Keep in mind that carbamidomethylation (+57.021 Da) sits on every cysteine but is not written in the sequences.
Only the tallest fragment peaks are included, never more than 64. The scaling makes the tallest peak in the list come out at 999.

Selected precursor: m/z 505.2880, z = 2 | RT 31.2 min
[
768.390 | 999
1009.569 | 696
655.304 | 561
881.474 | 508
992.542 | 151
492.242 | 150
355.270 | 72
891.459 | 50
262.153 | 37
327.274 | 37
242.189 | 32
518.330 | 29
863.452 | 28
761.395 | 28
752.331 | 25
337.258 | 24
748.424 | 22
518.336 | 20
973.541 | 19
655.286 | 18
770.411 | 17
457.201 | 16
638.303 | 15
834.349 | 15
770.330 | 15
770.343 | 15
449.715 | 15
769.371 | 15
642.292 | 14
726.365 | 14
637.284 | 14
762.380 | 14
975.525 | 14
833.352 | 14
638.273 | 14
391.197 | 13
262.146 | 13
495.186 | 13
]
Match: KLIYTESR
Confidence: secure, 99%
Formula: C45H76N12O14
Calculated mass: 1008.5604 Da
Matched intensity: 85%
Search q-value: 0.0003
Source protein: Internal (Core) protein (A0A6M4B765)
Identified fragments: y2 +SR = 262.153, y3 +E = 391.197, y4 +T = 492.242, y5 +Y = 655.304, y6 +I = 768.390, y7 +L = 881.474, b2 +KL = 242.189, b3 +I = 355.270, b4 +Y = 518.336, b6 +TE = 748.424, y5-NH3 = 638.273, y7-H2O = 863.452, b3-H2O = 337.258, a3 = 327.274, prec = 1009.569

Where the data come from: The proteins underwent trypsin digestion. Tandem mass spectra were obtained on timsTOF HT.